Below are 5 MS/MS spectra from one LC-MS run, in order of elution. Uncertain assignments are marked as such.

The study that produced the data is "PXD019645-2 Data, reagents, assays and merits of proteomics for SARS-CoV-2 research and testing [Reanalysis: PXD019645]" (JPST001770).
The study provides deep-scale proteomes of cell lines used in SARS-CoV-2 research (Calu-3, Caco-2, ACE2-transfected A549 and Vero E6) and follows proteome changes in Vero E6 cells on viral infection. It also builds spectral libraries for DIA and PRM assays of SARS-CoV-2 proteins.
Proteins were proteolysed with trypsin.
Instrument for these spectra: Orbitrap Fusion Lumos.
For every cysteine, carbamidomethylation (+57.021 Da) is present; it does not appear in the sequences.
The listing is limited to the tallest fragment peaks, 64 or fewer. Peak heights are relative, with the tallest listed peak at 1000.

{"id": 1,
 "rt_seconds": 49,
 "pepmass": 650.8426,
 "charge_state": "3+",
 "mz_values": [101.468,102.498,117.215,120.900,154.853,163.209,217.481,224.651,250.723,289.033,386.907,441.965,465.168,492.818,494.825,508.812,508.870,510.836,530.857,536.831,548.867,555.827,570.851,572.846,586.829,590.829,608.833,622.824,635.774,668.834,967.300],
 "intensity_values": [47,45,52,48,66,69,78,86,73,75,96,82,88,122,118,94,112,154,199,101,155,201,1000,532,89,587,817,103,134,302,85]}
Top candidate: no reliable match

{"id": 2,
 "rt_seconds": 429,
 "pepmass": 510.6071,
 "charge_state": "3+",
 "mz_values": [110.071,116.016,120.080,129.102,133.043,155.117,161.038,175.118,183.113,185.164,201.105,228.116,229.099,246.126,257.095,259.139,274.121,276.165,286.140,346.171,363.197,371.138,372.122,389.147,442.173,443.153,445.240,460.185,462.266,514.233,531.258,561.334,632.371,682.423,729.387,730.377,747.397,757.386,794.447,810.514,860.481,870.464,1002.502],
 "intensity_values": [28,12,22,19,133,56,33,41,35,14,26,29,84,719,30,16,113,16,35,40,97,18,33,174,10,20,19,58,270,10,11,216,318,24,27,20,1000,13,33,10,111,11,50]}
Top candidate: unknown

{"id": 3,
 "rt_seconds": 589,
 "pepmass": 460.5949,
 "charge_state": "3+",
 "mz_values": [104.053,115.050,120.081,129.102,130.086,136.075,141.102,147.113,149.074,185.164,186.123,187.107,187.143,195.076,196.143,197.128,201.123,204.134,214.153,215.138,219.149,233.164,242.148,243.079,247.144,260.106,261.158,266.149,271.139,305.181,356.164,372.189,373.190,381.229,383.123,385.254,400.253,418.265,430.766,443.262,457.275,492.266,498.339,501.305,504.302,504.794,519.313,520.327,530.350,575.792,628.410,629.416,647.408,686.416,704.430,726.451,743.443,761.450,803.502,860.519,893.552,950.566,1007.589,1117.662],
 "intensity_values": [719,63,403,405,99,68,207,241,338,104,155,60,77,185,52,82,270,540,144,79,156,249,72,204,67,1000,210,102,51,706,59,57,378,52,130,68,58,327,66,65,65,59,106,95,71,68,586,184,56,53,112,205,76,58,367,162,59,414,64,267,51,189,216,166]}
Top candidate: GGMQIFVKTLTGK, very strong
Monoisotopic mass: 1378.7643 Da
Assigned peaks:
m/z 104.053: M immonium
m/z 115.050: b2
m/z 120.081: F immonium
m/z 129.102: y1-H2O
m/z 130.086: y1-NH3
m/z 147.113: y1
m/z 186.123: y2-H2O
m/z 187.107: y2-NH3
m/z 201.123: y4-NH3²⁺
m/z 204.134: y2
m/z 305.181: y3
m/z 373.190: internal MQI
m/z 400.253: y4-H2O
m/z 418.265: y4
m/z 501.305: y5-H2O
m/z 519.313: y5
m/z 647.408: y6
m/z 893.552: y8
m/z 1117.662: y10-NH3

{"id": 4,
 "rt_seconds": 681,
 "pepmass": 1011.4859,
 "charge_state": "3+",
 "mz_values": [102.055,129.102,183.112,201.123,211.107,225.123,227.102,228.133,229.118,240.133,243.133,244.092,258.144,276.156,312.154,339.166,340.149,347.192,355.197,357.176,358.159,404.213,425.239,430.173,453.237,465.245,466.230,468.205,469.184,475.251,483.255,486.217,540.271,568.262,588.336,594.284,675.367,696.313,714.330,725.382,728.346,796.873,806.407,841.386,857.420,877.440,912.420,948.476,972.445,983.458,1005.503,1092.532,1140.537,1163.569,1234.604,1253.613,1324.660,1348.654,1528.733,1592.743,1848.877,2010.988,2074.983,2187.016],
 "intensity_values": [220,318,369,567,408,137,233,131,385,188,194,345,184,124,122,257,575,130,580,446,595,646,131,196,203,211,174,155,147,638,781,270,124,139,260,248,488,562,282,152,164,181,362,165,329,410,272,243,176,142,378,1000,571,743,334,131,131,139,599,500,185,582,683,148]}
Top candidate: unidentified

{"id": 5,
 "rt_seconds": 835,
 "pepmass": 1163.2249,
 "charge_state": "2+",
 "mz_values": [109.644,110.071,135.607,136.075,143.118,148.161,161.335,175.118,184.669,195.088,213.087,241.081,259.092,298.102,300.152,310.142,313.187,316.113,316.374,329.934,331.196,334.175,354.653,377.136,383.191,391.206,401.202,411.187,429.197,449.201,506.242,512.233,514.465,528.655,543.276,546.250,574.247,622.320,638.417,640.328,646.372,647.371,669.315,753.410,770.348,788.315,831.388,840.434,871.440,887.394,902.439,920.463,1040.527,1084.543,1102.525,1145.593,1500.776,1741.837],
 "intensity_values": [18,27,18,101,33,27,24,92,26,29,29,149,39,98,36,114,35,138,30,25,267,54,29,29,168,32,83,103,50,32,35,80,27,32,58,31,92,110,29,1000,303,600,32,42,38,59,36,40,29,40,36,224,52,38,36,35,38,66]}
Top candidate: unknown